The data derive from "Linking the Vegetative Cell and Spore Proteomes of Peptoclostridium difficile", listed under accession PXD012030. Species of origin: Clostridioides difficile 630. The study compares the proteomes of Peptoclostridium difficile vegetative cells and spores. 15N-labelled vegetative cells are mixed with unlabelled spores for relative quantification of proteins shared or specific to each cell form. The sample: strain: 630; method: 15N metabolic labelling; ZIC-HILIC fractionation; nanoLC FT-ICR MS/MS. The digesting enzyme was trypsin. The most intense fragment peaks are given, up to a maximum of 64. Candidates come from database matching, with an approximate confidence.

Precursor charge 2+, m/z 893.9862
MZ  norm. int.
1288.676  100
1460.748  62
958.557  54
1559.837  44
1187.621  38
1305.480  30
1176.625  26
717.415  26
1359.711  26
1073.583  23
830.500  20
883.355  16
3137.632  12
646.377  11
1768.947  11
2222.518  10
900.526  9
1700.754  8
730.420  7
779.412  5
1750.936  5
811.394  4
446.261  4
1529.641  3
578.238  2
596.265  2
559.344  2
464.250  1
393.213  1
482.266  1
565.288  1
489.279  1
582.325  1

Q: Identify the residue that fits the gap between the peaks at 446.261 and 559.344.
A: Gap: 113.083 | Match: leucine or isoleucine (L/I) | Residue mass: 113.084

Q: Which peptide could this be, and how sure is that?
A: QVVTATNDGAIASIVAEK
How sure: high, 99%

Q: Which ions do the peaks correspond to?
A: y4 = 446.261; b5-NH3 = 482.266; y5 = 559.344; b6-H2O = 582.325; y6 = 646.377; y7 = 717.415; b8-H2O = 811.394; y8 = 830.500; y10 = 958.557; y11 = 1073.583; y12 = 1187.621; y13 = 1288.676; y14 = 1359.711; y15 = 1460.748; y16 = 1559.837